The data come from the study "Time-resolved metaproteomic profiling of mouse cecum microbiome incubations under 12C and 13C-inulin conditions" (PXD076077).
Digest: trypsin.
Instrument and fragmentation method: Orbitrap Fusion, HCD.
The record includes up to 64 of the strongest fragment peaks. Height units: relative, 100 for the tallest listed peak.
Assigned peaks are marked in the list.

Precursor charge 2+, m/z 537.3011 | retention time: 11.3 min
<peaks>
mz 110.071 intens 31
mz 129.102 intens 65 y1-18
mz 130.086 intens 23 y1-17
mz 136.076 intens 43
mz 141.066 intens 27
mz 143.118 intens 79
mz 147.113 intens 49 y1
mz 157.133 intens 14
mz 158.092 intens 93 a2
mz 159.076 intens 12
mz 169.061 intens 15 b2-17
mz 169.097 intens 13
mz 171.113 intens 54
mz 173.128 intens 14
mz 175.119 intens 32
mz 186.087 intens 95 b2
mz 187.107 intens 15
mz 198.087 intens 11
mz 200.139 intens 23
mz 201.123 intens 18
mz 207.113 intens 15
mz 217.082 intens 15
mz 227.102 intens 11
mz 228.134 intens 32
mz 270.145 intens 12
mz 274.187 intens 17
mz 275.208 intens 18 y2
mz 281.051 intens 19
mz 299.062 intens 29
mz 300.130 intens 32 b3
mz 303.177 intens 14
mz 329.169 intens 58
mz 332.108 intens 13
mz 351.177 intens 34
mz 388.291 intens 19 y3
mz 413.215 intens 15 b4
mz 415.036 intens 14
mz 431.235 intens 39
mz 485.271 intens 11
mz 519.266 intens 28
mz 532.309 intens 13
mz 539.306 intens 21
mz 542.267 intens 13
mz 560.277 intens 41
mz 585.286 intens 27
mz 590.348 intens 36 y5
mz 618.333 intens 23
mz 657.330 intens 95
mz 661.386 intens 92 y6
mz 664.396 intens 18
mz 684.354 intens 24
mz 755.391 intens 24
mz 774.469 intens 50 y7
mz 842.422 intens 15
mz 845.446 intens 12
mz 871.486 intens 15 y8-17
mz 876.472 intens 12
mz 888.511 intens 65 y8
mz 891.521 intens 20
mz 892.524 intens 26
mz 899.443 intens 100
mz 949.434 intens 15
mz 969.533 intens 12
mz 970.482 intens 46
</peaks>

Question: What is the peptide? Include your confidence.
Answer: NANLASDLKK
ID confidence: 99%

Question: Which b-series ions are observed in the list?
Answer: b2, b3 and b4.

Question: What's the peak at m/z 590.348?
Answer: The peak at m/z 590.348 is the ion y5, which here means the last 5 residues (SDLKK), charge 1+.

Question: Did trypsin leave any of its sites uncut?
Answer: The count is 1, after K9.

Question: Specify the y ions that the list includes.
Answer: y1, y2, y3, y5, y6, y7 and y8.